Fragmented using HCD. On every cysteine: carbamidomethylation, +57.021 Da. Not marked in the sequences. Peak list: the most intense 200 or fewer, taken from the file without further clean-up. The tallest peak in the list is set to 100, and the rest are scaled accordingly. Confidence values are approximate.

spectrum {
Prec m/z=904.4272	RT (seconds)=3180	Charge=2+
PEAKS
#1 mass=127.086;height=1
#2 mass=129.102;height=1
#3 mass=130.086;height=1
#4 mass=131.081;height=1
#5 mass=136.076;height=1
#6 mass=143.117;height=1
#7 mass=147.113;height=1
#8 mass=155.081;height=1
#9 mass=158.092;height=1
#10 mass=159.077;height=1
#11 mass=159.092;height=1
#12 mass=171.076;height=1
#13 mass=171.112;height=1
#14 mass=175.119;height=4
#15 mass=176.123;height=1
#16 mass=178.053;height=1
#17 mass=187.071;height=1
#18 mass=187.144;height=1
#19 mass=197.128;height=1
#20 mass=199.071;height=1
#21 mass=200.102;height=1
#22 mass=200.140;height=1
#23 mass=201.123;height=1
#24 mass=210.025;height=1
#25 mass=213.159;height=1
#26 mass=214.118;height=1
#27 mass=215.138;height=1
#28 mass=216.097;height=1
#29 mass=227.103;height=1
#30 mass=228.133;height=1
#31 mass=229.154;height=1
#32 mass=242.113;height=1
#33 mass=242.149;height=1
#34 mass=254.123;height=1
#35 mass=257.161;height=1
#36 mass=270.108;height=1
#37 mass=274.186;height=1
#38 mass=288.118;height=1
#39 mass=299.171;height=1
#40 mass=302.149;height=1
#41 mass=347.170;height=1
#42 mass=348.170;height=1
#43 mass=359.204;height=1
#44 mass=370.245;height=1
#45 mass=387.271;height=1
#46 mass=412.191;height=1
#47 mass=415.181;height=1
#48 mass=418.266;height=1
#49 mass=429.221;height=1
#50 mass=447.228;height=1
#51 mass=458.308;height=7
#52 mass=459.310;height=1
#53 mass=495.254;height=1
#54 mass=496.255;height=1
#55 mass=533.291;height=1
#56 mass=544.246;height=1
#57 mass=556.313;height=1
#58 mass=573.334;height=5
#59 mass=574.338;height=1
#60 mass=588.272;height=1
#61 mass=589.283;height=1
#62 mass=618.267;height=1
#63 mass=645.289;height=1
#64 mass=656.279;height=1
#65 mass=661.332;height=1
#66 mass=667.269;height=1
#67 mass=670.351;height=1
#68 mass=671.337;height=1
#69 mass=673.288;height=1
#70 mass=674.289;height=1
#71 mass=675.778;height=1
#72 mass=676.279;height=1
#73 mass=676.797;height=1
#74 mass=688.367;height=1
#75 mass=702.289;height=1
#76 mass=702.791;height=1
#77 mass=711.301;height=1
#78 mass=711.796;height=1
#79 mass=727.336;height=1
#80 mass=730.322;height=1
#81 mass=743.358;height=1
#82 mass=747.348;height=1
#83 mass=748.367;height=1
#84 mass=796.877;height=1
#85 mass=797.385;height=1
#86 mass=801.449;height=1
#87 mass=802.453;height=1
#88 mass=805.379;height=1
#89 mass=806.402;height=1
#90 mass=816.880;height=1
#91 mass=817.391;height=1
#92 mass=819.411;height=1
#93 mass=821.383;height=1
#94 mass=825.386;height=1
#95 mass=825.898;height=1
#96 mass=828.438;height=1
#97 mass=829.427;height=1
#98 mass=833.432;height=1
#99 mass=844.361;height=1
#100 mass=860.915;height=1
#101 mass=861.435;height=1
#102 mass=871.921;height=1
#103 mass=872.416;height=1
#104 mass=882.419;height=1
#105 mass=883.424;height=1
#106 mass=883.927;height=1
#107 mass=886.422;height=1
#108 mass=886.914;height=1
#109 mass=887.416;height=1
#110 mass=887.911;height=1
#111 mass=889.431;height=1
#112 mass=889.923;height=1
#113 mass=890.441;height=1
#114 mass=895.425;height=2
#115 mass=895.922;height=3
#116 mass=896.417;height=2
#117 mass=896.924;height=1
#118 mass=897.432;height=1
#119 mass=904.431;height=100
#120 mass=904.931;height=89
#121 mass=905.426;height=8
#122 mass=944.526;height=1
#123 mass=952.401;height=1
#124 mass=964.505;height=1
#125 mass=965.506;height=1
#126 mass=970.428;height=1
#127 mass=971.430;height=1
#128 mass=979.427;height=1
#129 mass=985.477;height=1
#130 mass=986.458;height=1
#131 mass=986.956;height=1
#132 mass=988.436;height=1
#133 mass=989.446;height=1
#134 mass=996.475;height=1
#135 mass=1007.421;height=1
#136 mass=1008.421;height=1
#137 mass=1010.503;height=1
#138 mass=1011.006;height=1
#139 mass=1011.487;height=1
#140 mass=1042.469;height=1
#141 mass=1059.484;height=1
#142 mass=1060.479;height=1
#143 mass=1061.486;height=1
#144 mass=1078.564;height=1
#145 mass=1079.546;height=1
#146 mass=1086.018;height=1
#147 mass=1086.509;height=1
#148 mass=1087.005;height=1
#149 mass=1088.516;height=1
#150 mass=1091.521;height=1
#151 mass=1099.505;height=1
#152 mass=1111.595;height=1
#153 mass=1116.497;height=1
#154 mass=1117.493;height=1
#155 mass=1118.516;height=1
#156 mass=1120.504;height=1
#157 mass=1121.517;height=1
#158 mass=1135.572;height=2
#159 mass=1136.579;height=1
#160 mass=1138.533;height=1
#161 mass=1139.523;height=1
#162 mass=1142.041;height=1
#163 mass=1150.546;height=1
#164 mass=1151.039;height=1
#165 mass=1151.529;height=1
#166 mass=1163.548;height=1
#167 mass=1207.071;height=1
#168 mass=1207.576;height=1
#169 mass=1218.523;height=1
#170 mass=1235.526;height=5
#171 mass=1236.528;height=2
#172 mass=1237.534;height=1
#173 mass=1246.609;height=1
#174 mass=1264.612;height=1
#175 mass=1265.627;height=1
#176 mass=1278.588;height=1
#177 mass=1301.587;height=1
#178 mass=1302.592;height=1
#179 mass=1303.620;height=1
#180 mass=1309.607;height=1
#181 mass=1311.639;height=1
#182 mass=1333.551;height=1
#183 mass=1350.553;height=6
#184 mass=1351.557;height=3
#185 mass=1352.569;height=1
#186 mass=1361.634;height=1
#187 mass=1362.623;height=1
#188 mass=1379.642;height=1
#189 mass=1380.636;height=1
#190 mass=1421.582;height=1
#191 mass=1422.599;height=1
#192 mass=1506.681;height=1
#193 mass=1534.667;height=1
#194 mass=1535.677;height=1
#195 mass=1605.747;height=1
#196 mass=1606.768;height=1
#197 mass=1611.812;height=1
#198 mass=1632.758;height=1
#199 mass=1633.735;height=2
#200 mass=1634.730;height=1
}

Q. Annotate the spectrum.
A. a2 (131.08); Imm-Y (136.08); y1-NH3 (158.09); b2 (159.08); y1 (175.12); y1 M+1 (176.12); int. EG (187.07); int. LV (213.16); b3 (216.10); y2-NH3 (257.16); y2 (274.19); y3-NH3 (370.25); y3 (387.27); b5-NH3 (412.19); int. LDDA (415.18); b5 (429.22); y4 (458.31); y4 M+1 (459.31); b6 (544.25); y5-NH3 (556.31); y5 (573.33); y5 M+1 (574.34); b12++ (618.27); a7 (645.29); b13-NH3++ (667.27); y6-H2O (670.35); y6-NH3 (671.34); b7 (673.29); b7 M+1 (674.29); b13++ (675.78); b13++ M+1 (676.28); y6 (688.37); b14-H2O++ (702.29); b14-H2O++ M+1 (702.79); b14++ (711.30); b14++ M+1 (711.80); b8 (730.32); y14++ (796.88); y14++ M+1 (797.39); y7 (801.45); y7 M+1 (802.45); y15-NH3++ (816.88); y15++ (825.39); b9 (844.36); y16++ (860.92); p-H2O++ (895.43); p-NH3++ (895.92); p-NH3++ M+1 (896.42); p-NH3++ M+2 (896.92); p-NH3++ M+3 (897.43); p++ (904.43); p++ M+1 (904.93); p++ M+2 (905.43); y8 (964.51); y8 M+1 (965.51); a10 (979.43); b10 (1007.42); b10 M+1 (1008.42); y9 (1078.56); b11 (1120.50); b11 M+1 (1121.52); y10 (1135.57); y10 M+1 (1136.58); b12 (1235.53); b12 M+1 (1236.53); b12 M+2 (1237.53); y11-H2O (1246.61); y11 (1264.61); b13 (1350.55); b13 M+1 (1351.56); b13 M+2 (1352.57); y12-H2O (1361.63); y12 (1379.64); y12 M+1 (1380.64); b14 (1421.58); a15 (1506.68); b15 (1534.67); b15 M+1 (1535.68); a16 (1605.75); y15-NH3 (1632.76); b16 (1633.74); b16 M+1 (1634.73)

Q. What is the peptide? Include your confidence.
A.
#1 SAGGRDEGNYLDDALVR: 0.99

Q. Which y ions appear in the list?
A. y1, y2, y3, y4, y5, y6, y7, y8, y9, y10, y11, y12, y14, y15 and y16.

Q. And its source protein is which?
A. Annexin A4 (ANXA4, P09525), residues 156 to 172.